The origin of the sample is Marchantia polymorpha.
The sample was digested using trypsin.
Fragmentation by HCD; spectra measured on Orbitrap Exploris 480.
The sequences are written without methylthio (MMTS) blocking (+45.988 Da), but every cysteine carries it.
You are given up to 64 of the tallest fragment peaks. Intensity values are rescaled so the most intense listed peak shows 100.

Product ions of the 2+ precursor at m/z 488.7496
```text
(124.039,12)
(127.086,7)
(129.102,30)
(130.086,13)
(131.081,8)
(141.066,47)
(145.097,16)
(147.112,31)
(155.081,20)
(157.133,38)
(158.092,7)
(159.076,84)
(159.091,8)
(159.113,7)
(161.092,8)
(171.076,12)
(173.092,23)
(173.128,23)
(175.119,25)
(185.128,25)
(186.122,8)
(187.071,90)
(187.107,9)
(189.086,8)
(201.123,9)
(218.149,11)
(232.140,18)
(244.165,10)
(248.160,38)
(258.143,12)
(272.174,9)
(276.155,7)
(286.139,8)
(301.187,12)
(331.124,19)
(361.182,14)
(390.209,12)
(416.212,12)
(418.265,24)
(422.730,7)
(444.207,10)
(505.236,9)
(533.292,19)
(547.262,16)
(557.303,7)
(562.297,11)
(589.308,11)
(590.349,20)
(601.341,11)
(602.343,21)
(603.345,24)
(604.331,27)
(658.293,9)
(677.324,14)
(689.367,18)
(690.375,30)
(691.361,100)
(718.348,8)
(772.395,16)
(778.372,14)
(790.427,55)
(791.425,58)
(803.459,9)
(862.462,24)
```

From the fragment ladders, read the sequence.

The neutral mass is 975.485 Da for the 2+ precursor at m/z 488.7496.

Start at 19.018 (water plus a proton) and follow the y series from the C-terminus:
y1 147.112: +128.094 = K
y2 248.160: +101.048 = T
y4 418.265: +170.105 = perhaps A + V, or G + L/I (order unknown)
y5 533.292: +115.027 = D
y6 604.331: +71.039 = A
y7 691.361: +87.030 = S
y8 790.427: +99.066 = V
End of the y ladder to MH+: 186.06 = perhaps W, or A + D, or E + G (order unknown)

b ions in order from the N-terminus, measured from a proton (1.007):
b? 187.071: +186.064 = perhaps W, or A + D, or E + G (order unknown)
b? 286.139: +99.068 = V
b? 444.207: +158.068 = perhaps A + S, or G + T (order unknown)

Sequence with mass gaps: (186.064 Da)VSAD(170.105 Da)TK.

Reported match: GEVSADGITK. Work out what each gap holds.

186.064: GE, 186.064 by calculation
170.105: GI, 170.106 by calculation
The peptide's calculated mass is 975.487 Da.

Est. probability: 99%
Annotation:
| m/z | ion |
|---|---|
| 691.36 | y(7) |
| 187.07 | b(2) |
| 159.08 | a(2) |
| 790.43 | y(8) |
| 248.16 | y(2) |
| 147.11 | y(1) |
| 129.10 | y(1)-H2O |
| 604.33 | y(6) |
| 418.27 | y(4) |
| 533.29 | y(5) |
| 331.12 | SADG internal |
| 130.09 | y(1)-NH3 |
| 416.21 | a(5) |
| 258.14 | a(3) |
| 444.21 | b(5) |
| 286.14 | b(3) |
Probable co-eluting peptide: EATDNFGPK, 2+, precursor 489.73. Ions: y(2) 244.17, y(3) 301.19, y(5) 562.30, y(6) 677.32, y(7) 778.37